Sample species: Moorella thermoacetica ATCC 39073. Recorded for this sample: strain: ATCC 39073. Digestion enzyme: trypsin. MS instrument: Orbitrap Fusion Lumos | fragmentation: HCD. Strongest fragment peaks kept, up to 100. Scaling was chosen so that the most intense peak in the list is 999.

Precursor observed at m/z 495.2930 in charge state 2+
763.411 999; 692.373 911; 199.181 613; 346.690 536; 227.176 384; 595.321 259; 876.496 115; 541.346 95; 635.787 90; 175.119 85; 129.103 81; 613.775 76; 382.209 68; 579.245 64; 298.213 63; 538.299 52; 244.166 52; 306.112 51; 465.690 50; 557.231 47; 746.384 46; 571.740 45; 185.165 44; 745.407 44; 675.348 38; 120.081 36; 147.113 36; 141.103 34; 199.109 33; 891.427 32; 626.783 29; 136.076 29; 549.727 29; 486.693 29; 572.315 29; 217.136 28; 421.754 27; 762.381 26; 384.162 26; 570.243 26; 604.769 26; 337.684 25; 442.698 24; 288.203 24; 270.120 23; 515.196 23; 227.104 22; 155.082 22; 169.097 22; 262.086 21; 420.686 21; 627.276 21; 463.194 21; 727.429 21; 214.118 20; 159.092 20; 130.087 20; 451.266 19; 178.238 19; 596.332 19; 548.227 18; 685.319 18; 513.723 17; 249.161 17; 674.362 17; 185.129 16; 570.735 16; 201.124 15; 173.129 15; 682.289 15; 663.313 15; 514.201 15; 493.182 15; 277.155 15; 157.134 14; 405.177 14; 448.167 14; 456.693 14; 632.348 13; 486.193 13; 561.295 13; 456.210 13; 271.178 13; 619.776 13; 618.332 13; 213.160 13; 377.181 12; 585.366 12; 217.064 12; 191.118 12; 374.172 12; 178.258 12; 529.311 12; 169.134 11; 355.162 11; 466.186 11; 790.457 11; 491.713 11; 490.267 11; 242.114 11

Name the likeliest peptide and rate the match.
IIAPGSYLR - 99%

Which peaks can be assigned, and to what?
136.076 (immonium Y); 141.103 (internal-AP-28); 155.082 (internal-PG); 157.134 (internal-IA-28); 169.097 (internal-AP); 175.119 (y1); 185.129 (internal-IA); 199.181 (a2); 227.176 (b2); 242.114 (internal-PGS); 249.161 (internal-YL-28); 271.178 (y2-17); 277.155 (internal-YL); 288.203 (y2); 298.213 (b3); 337.684 (y6-18^2); 346.690 (y6^2); 382.209 (y7^2); 405.177 (internal-PGSY); 451.266 (y3); 538.299 (y4); 595.321 (y5); 674.362 (y6-18); 675.348 (y6-17); 692.373 (y6); 745.407 (y7-18); 746.384 (y7-17); 763.411 (y7); 876.496 (y8)

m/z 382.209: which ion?
You are looking at y7^2 at m/z 382.209, which corresponds to the last 7 residues (APGSYLR), charge 2+.

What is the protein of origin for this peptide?
Glycerol 2-dehydrogenase (NAD+) (Moth_0464, Q2RL94), residues 5 to 13 (not unique: other genes encoding it, 1).

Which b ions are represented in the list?
b2 and b3.

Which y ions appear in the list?
y1, y2, y3, y4, y5, y6, y7 and y8.